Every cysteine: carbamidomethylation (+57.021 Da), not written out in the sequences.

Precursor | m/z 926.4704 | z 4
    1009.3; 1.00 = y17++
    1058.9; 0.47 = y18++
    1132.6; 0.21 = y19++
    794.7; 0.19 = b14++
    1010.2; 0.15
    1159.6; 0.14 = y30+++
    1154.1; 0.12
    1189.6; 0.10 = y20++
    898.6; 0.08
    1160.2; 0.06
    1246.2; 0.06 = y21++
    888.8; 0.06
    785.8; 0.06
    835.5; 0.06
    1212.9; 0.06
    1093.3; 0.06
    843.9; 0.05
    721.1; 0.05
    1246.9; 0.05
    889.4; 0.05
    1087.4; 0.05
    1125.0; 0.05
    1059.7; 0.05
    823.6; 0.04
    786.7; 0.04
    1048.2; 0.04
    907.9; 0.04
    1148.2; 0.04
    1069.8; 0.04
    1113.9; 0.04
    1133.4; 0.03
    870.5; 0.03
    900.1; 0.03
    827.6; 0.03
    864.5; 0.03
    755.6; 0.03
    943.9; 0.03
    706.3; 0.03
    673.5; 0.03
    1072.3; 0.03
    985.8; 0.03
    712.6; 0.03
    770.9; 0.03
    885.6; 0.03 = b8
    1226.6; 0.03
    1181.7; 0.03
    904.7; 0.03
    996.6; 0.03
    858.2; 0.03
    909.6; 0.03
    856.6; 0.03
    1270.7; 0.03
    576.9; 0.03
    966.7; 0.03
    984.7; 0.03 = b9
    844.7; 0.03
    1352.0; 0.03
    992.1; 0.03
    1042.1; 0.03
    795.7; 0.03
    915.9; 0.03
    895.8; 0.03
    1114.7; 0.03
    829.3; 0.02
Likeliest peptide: NLSIIKESVEVNNFVPEYLTFDAEKLEGTFTR
Conf.: 0.90
Calculated mass: 3701.8829 Da | Precursor mass error: -8.2 ppm | Share of listed intensity explained: 50% | Backbone bonds with an ion: 8 of 31 | Protein: Small ribosomal subunit protein uS4 (rpsD, P21466) | Protein positions: 147-178 | Neutral mass: 3701.852 Da

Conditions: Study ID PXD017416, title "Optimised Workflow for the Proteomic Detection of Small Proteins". Derived from Bacillus subtilis subsp. subtilis str. 168. The sample: strain: 168 trp+; material: cells (intracellular proteins); extract: Arg-C digest; method: LTQ Orbitrap Elite, CID. Which fragmentation method? CID. Expect fragment mass errors of up to 0.5 m/z.